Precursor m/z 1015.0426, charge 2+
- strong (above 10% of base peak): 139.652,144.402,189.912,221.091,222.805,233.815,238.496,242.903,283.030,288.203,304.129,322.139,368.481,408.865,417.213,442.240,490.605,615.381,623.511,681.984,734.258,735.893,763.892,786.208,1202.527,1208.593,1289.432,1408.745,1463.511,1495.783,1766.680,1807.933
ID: GYTLVSGGTDNHLVLVDLR
Certainty: very likely
Formula: C89H145N25O29
Share of listed intensity explained: 45%
Bonds covered: 6 of 18
Organism: Sparus aurata
Measured neutral mass: 2028.071 Da
Identified fragments: 221.09 -> b2; 288.20 -> y2; 304.13 -> b3-H2O; 322.14 -> b3; 417.21 -> b4-H2O; 615.38 -> y5; 1408.75 -> y13; 1495.78 -> y14

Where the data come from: The biological source of the sample is Sparus aurata. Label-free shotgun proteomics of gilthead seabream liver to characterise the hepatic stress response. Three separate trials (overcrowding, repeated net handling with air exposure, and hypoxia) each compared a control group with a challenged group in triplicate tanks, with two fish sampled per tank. Conditions of this sample: material: liver; trial: net handling; time: 45 days. Digestion: trypsin. Instrument for these spectra: Q Exactive.